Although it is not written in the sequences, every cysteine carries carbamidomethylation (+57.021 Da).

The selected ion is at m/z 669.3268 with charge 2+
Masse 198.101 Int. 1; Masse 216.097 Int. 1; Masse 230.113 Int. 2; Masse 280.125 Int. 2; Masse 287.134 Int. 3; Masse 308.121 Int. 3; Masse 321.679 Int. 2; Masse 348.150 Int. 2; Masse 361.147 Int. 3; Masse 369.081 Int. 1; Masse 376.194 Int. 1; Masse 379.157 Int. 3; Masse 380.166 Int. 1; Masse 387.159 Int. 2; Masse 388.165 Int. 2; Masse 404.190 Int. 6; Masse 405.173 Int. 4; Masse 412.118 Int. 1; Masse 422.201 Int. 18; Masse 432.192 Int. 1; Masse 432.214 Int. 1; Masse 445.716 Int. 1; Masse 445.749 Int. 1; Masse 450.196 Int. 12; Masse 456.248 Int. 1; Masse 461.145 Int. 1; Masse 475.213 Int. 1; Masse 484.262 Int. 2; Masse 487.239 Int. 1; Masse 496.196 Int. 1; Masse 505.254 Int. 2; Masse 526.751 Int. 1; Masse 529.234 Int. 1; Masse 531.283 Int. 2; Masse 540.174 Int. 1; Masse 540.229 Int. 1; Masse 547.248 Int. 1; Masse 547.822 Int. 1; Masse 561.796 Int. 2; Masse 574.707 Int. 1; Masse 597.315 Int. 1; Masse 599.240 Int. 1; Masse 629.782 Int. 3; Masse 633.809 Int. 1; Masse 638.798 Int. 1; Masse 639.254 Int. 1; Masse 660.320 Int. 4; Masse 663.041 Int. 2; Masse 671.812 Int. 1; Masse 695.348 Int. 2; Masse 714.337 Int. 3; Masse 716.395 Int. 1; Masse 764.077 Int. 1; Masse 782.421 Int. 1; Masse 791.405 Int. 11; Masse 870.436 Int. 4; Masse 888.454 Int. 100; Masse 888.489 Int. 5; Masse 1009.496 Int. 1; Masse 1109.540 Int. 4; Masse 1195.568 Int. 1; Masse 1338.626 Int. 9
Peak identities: [(531.283, "y4"), (791.405, "y6"), (888.454, "y7"), (1195.568, "y10"), (633.809, "y11²⁺"), (230.113, "b3"), (287.134, "b4"), (450.196, "b5"), (547.248, "b6"), (870.436, "y7-H2O"), (432.192, "b5-H2O"), (529.234, "b6-H2O"), (422.201, "a5"), (660.320, "prec-H2O²⁺"), (216.097, "internal-ASG"), (308.121, "internal-SGY"), (379.157, "internal-ASGY"), (405.173, "internal-SGYP")]
Candidates, best first:
* AASGYPPYNIER	99%
Mods: none | Precursor mass error: -1.6 ppm | Backbone bonds with an ion: 7 of 11 | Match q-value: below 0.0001 | From protein: Small heat shock protein (CCNA_02341, A0A0H3CAF1) | Position in protein: 31-42 | Species: Caulobacter vibrioides | Termini: one end was not made by the enzyme

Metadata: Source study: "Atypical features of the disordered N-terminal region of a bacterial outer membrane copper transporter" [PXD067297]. Organism of origin: Caulobacter vibrioides NA1000. Peptides were generated by digestion with trypsin. These spectra were measured on timsTOF Pro.